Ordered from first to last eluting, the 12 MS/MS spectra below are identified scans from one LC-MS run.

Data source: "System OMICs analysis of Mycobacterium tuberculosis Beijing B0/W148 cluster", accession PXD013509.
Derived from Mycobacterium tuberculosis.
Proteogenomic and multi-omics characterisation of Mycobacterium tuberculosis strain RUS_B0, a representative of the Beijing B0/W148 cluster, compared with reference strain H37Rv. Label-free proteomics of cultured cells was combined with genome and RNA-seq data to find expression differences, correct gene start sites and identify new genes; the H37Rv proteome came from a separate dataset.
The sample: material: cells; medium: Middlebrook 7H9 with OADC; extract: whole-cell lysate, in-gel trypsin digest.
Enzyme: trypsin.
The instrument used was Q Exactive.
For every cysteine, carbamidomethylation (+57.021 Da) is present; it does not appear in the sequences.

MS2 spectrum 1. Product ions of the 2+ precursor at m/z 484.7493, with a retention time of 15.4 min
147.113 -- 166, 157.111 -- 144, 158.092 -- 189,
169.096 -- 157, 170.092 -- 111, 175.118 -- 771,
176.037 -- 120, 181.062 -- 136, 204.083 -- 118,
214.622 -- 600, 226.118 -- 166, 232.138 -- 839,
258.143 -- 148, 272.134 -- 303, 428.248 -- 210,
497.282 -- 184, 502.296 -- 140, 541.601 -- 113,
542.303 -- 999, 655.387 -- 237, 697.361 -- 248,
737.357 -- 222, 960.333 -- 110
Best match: RDPGVPDGR - good, 90%
Cleavages seen: 3 of 8; From protein: Aspartate-semialdehyde dehydrogenase (asd, P9WNX5); Protein positions: 307-315; Neutral mass: 967.484 Da; Order not fixed by the main ion series: R1-D2, P3-D7
Assignments: y1-NH3 (158.092), y1 (175.118), y2 (232.138), b2 (272.134), y7 (697.361), b7 (737.357)

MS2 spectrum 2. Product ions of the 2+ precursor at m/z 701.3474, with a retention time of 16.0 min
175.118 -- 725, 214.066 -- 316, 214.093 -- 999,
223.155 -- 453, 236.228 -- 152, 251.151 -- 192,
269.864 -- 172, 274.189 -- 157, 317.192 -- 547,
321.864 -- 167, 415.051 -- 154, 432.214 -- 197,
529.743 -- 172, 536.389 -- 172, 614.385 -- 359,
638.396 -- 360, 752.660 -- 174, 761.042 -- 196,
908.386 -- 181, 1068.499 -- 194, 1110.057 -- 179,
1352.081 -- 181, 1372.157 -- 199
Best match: HISRPTYDDAAR - good, 90%
Cleavages seen: 4 of 11; From protein: 2-oxoglutarate oxidoreductase subunit KorB (korB, O53181); Protein positions: 332-343; Neutral mass: 1400.680 Da; Order not fixed by the main ion series: H1-I2, S3-D8
Assignments: y1 (175.118), a2 (223.155), b2 (251.151), y3 (317.192), y4 (432.214)

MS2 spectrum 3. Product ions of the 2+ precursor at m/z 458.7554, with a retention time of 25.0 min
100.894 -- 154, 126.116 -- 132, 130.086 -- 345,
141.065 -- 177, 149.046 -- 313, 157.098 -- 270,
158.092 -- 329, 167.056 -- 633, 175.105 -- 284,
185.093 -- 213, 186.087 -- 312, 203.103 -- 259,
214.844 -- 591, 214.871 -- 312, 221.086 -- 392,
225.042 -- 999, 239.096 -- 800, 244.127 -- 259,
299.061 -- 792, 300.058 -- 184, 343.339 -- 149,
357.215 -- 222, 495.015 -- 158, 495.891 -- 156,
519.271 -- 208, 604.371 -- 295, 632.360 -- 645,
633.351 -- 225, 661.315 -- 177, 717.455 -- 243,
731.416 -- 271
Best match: NAVLLACR - good, 90%
Cleavages seen: 3 of 7; From protein: Uncharacterized protein Rv3127 (Rv3127, P9WL07); Protein positions: 4-11; Neutral mass: 915.496 Da; Order not fixed by the main ion series: N1-A2, L5-R8
Assignments: a2 (158.092), b2 (186.087), y4 (519.271), y5 (632.360), y6 (731.416)

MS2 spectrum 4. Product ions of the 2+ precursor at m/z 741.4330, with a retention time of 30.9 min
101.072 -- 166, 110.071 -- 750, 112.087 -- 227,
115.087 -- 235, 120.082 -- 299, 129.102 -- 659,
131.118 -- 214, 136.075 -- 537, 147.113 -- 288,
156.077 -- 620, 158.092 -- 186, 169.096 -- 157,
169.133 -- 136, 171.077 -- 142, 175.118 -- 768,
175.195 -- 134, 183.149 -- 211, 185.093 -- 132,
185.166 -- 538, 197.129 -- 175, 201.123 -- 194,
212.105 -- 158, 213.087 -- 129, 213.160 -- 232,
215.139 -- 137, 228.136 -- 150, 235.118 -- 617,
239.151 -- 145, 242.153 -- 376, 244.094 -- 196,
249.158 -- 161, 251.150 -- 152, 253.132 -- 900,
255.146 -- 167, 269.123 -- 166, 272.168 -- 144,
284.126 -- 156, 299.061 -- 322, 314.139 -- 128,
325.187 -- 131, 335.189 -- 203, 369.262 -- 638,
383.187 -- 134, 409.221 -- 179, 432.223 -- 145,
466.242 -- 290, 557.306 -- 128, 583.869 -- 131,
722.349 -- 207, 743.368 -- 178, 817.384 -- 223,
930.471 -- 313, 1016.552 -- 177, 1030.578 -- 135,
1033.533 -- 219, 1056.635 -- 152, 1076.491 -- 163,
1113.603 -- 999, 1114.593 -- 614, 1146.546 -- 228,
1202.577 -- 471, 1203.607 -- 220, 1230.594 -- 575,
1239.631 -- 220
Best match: LVRPSAIYVGPGPR - good, 90%
Cleavages seen: 6 of 13; From protein: Putative citrate synthase 2 (citA, P9WPD3); Protein positions: 345-358; Neutral mass: 1480.851 Da; Order not fixed by the main ion series: L1-V2, S5-G10, P11-G12
Assignments: imm. R-NH3 (112.087), imm. Y (136.075), y1-NH3 (158.092), y1 (175.118), a2 (185.166), int(GPG) (212.105), b2 (213.160), y2-NH3 (255.146), y2 (272.168), b3 (369.262), y4-NH3 (409.221), y5-NH3 (466.242), y11^2 (557.306), y10 (1016.552), b10 (1056.635), y11 (1113.603)

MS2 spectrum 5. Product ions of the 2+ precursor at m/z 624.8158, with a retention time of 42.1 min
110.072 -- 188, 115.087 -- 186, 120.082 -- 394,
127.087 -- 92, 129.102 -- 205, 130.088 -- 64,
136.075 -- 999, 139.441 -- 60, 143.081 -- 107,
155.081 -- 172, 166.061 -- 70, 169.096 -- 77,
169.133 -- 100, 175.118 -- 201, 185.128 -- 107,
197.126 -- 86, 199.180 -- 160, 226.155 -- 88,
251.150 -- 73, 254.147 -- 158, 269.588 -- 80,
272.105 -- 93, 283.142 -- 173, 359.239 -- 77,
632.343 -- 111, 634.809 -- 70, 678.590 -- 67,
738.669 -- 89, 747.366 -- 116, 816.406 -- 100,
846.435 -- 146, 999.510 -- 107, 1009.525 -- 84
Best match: MSALVDASDALR - good, 90%
Cleavages seen: 5 of 11; From protein: Probable molybdenum cofactor guanylyltransferase (mobA, P9WJQ9); Protein positions: 164-175; Neutral mass: 1247.617 Da; Order not fixed by the main ion series: M1-L4, A7-D9, A10-L11
Assignments: y1 (175.118), b3-H2O (272.105), y3 (359.239), y6 (632.343), y7 (747.366), y8 (846.435)

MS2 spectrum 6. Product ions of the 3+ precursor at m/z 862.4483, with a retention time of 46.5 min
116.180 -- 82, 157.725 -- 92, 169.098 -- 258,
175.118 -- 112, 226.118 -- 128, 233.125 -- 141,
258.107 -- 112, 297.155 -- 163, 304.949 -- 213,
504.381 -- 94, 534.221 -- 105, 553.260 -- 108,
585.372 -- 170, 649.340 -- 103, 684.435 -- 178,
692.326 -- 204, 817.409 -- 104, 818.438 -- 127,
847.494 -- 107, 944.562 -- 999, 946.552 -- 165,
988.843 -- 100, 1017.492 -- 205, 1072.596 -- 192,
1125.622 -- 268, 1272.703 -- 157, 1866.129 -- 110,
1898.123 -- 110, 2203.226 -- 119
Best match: AEPAPSPPAAQPAGAAEGAPYVTPLVR - good, 90%
Cleavages seen: 9 of 26; From protein: Dihydrolipoyllysine-residue acetyltransferase component of pyruvate dehydrogenase complex (dlaT, P9WIS7); Protein positions: 223-249; Neutral mass: 2584.323 Da; Order not fixed by the main ion series: A1-S6, P7-Q11, P12-A15, A16-E17, G18-A19, T23-V26
Assignments: int(PA) (169.098), y1 (175.118), int(QP) (226.118), int(AEG) (258.107), int(AQP) (297.155), b6 (553.260), y5 (585.372), y6 (684.435), y7 (847.494), y8 (944.562), b11 (1017.492), y10 (1072.596), y12 (1272.703)

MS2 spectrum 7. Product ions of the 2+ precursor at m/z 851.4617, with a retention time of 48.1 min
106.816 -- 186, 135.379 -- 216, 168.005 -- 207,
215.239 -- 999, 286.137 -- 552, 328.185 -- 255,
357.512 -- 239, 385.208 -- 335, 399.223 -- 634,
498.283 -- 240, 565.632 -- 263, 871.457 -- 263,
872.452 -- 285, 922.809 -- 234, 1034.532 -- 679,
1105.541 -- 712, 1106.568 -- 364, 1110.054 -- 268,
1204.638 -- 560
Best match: LVDAVVAYGTPDAIAAR - good, 90%
Cleavages seen: 5 of 16; Neutral mass: 1700.909 Da; Order not fixed by the main ion series: L1-D3, V6-A7, G9-R17
Assignments: int(VDA) (286.137), b3 (328.185), int(VDAV) (385.208), b4 (399.223), b5 (498.283), y9 (871.457), y10 (1034.532), y12 (1204.638)

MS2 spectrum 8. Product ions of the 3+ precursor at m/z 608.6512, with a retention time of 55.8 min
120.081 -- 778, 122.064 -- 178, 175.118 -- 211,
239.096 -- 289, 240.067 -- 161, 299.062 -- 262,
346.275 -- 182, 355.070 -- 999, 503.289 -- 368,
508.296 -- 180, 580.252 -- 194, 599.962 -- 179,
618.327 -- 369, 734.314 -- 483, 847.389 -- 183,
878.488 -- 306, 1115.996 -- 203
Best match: AAHAGGDPGLVFLDTINR - good, 90%
Cleavages seen: 6 of 17; From protein: Vitamin B12-dependent ribonucleoside-diphosphate reductase (nrdZ, P9WH77); Protein positions: 358-375; Neutral mass: 1822.932 Da; Order not fixed by the main ion series: A1-D7, P8-G9, L10-V11, F12-L13, T15-N17
Assignments: imm. F (120.081), y1 (175.118), y4 (503.289), b7 (580.252), y5 (618.327), b9 (734.314), y7 (878.488)

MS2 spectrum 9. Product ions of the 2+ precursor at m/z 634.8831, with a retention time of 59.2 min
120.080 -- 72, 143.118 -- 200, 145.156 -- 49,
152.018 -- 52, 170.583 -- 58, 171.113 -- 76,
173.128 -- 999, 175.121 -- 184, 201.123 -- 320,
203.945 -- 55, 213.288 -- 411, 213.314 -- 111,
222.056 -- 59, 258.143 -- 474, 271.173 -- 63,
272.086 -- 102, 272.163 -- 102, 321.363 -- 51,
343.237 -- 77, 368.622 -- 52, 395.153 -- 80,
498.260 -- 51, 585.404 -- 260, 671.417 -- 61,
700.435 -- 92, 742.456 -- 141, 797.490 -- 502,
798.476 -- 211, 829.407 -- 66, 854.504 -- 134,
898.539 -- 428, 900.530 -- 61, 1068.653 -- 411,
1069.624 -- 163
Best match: SIGITPDALILR - firm, 99%
Cleavages seen: 7 of 11; From protein: CTP synthase (pyrG, P9WHK7); Protein positions: 212-223; Neutral mass: 1267.752 Da; Order not fixed by the main ion series: S1-I2, A8-L11
Assignments: int(IG-CO) (143.118), int(IG) (171.113), a2 (173.128), y1 (175.121), b2 (201.123), b3 (258.143), y2-NH3 (271.173), int(GIT) (272.163), y5 (585.404), y6 (700.435), y7 (797.490), y8 (898.539), y10 (1068.653)

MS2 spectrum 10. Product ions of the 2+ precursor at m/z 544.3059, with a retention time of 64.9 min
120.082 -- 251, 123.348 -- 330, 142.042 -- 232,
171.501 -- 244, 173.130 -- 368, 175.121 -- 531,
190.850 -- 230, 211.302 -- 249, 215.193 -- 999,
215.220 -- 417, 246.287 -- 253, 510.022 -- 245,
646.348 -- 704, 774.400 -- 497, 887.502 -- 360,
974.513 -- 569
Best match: LSLQWWVR - firm, 99%
Cleavages seen: 5 of 7; From protein: Valine--tRNA ligase (valS, P9WFS9); Protein positions: 366-373; Neutral mass: 1086.597 Da; Order not fixed by the main ion series: W5-V7
Assignments: a2 (173.130), y1 (175.121), y4 (646.348), y5 (774.400), y6 (887.502), y7 (974.513)

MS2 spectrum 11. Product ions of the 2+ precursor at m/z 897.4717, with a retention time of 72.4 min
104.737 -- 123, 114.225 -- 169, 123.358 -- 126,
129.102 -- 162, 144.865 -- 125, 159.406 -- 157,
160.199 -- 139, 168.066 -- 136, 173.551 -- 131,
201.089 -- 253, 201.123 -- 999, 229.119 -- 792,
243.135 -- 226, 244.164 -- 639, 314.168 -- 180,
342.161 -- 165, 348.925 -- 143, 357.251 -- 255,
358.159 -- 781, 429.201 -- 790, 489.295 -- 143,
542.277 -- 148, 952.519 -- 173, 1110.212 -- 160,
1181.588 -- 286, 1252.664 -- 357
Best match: DLEALAGTAYTTVMLPK - good, 90%
Cleavages seen: 7 of 16; From protein: Citrate lyase subunit beta-like protein (citE, P9WPE1); Protein positions: 76-92; Neutral mass: 1792.929 Da; Order not fixed by the main ion series: D1-L2, A6-A9, Y10-M14, P16-K17
Assignments: y1-H2O (129.102), int(EA) (201.089), a2 (201.123), b2 (229.119), int(LE) (243.135), y2 (244.164), y3 (357.251), b3 (358.159), b4 (429.201), b5 (542.277), y8 (952.519), y12 (1252.664)

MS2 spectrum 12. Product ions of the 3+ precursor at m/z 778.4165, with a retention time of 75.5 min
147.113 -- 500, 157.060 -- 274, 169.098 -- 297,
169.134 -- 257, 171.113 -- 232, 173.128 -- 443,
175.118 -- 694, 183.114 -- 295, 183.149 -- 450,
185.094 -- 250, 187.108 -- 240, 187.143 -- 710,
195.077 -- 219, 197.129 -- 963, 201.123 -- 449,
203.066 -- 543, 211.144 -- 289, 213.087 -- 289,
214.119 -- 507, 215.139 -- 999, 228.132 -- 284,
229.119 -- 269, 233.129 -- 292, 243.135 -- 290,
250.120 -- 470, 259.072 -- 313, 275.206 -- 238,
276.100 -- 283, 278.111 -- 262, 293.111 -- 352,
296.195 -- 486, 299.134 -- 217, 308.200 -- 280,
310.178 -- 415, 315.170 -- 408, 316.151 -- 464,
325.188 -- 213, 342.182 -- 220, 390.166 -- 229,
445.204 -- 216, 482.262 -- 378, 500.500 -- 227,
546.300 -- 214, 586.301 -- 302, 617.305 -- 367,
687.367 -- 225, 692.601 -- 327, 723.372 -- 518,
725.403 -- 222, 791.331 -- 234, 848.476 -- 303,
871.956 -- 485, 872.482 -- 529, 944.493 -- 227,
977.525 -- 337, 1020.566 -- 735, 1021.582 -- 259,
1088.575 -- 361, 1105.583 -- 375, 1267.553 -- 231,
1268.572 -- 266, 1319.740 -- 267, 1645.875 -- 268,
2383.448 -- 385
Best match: LTVNYPPIMFHPLNTITAYK - good, 90%
Cleavages seen: 7 of 19; From protein: MCE family protein 4D (mce4D, O53541); Protein positions: 365-384; Neutral mass: 2332.228 Da; Order not fixed by the main ion series: L1-T2, V3-Y5, P7-H11, P12-I16, T17-A18
Assignments: y1 (147.113), a2 (187.143), b2-H2O (197.129), b2 (215.139), b3-H2O (296.195), int(PPI) (308.200), y2 (310.178), int(PLN) (325.188), int(PIM) (342.182), y4 (482.262), y15^2 (871.956), y16-H2O^2 (944.493), y9 (1020.566), y14 (1645.875)